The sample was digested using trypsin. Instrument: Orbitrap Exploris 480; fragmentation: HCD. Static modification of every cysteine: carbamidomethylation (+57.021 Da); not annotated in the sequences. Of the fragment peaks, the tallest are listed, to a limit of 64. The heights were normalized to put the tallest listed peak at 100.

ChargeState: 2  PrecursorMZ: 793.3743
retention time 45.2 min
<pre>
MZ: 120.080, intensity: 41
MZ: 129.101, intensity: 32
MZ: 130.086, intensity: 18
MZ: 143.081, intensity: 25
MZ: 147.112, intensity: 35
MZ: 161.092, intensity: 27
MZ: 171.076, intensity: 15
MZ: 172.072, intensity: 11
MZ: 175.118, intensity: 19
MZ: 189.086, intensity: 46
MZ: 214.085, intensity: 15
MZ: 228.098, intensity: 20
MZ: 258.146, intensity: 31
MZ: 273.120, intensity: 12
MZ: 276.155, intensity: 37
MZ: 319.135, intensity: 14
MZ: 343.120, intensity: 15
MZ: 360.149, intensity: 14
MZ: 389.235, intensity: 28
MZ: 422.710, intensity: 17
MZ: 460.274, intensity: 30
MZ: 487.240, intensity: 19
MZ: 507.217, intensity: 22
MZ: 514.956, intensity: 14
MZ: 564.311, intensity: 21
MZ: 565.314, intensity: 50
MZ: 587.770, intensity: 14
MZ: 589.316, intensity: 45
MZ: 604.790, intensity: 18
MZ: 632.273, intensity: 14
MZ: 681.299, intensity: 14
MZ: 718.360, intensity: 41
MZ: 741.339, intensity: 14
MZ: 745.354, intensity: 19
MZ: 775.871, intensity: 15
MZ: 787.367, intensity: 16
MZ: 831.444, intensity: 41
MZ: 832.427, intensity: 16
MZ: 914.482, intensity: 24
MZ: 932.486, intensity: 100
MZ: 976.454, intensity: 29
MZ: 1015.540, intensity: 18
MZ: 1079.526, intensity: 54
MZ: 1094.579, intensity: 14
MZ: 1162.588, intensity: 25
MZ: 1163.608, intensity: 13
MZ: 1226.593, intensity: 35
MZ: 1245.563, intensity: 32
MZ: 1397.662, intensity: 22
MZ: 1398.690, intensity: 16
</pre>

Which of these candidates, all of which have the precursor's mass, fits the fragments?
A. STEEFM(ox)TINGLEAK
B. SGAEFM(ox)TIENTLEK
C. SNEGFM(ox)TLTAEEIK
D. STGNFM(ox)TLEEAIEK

D, STGNFM(ox)TLEEAIEK. Matching b and y ions: 4 for A, 3 for B, 3 for C and 14 for D.

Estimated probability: 99%
Matched peaks: 120.08 imm(F) | 129.10 y1-H2O | 130.09 y1-NH3 | 147.11 y1 | 161.09 a2 | 171.08 b2-H2O | 172.07 internal GN | 189.09 b2 | 228.10 b3-H2O | 258.15 y2-H2O | 273.12 internal TGN | 276.16 y2 | 343.12 b4-NH3 | 360.15 b4 | 389.24 y3 | 460.27 y4 | 507.22 b5 | 589.32 y5 | 604.79 y10-H2O 2+ | 718.36 y6 | 741.34 y13-NH3 2+ | 831.44 y7 | 914.48 y8-H2O | 932.49 y8 | 1079.53 y9 | 1162.59 y10-CH4SO | 1226.59 y10 | 1397.66 y12